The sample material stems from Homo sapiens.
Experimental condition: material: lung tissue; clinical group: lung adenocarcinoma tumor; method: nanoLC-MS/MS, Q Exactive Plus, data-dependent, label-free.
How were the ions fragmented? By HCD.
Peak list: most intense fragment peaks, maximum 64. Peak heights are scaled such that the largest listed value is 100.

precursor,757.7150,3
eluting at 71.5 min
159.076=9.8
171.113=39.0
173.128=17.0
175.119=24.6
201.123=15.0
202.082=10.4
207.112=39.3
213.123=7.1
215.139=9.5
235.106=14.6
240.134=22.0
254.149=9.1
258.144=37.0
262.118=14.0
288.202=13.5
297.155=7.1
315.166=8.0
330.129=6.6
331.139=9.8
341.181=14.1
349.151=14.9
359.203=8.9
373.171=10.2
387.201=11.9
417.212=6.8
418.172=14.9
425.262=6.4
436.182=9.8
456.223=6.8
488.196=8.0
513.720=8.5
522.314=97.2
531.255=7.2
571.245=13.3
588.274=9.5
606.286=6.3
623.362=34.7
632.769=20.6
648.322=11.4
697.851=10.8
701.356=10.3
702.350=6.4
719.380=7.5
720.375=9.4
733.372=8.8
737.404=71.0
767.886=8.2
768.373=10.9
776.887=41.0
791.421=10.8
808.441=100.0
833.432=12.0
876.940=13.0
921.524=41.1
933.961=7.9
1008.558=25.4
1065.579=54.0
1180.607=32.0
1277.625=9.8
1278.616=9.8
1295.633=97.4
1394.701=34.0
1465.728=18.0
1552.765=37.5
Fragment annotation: 175.119 (y1 +R), 288.202 (y2 +L), 425.262 (y3 +H), 522.314 (y4 +P), 623.362 (y5 +T), 737.404 (y6 +N), 808.441 (y7 +A), 921.524 (y8 +L), 1008.558 (y9 +S), 1065.579 (y10 +G), 1180.607 (y11 +N[Deamidated]), 1295.633 (y12 +D), 648.322 (y12^2+), 1394.701 (y13 +V), 697.851 (y13^2+), 1465.728 (y14 +A), 733.372 (y14^2+), 1552.765 (y15 +S), 776.887 (y15^2+), 833.432 (y16^2+ +I), 876.940 (y17^2+ +S), 933.961 (y18^2+ +N), 171.113 (b2 +GL), 258.144 (b3 +S), 606.286 (b6 +FNS), 720.375 (y6-NH3), 791.421 (y7-NH3), 1277.625 (y12-H2O), 1278.616 (y12-NH3), 767.886 (y15-H2O^2+), 768.373 (y15-NH3^2+), 240.134 (b3-H2O), 387.201 (b4-H2O), 588.274 (b6-H2O), 701.356 (b7-H2O), 702.350 (b7-NH3), 159.076 (int SA), 173.128 (int LS-CO), 201.123 (int LS), 202.082 (int NS), 207.112 (int SF-CO), 235.106 (int SF), 262.118 (int FN), 297.155 (int NSI-H2O), 315.166 (int NSI), 330.129 (int VDN[Deamidated]), 331.139 (int SFN-H2O), 349.151 (int SFN), 373.171 (int SAVD), 436.182 (int SFNS)
Suggested sequence: GLSFNSISAVDN[Deamidated]GSLANTPHLR
Confidence: 0.99
Alternatives: none found
PTMs: deamidation on N12; Formula: C97H155N29O34; Monoisotopic mass: 2270.1291 Da; Precursor error: -2.6 ppm; Protein: Decorin (DCN, P07585); Location: 251-272; Species: Homo sapiens; Precursor neutral mass: 2270.123 Da; Residues whose order the peaks leave open: G1-L2